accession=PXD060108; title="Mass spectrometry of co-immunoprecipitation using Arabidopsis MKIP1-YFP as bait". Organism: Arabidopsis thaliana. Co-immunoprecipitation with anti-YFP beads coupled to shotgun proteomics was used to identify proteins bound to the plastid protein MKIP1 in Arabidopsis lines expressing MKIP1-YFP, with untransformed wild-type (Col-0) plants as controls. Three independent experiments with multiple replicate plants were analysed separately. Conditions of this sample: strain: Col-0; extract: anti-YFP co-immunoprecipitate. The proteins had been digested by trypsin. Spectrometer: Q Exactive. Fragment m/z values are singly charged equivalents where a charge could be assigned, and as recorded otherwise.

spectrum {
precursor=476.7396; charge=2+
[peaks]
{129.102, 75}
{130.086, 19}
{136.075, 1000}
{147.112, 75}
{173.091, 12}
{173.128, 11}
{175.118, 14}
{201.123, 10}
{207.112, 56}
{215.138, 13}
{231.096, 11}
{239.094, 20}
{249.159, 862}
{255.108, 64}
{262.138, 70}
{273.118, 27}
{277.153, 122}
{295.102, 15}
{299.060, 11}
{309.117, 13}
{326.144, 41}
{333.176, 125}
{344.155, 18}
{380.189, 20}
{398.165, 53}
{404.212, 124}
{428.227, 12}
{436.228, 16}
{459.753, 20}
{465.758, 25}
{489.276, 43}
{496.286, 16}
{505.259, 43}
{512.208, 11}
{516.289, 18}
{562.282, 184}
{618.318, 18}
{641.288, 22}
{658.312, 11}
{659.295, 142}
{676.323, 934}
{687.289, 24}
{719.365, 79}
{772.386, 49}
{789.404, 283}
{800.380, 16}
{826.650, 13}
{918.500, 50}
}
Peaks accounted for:
mz,ion
147.112,y1
262.138,y2
333.176,y3
404.212,y4
505.259,y5
562.282,y6
676.323,y7
789.404,y8
277.153,b2
129.102,y1-H2O
130.086,y1-NH3
658.312,y7-H2O
659.295,y7-NH3
772.386,y8-NH3
249.159,a2
173.091,int(TA)
255.108,int(NGT-H2O)
273.118,int(NGT)
344.155,int(NGTA)
136.075,imm Y
Call: YLNGTAADK
Confidence: almost certain, 99%
PTMs: none | Formula: C41H65N11O15 | Monoisotopic mass: 951.4662 Da | Error: -1.6 ppm | Matched intensity: 86% | Observed mass: 951.465 Da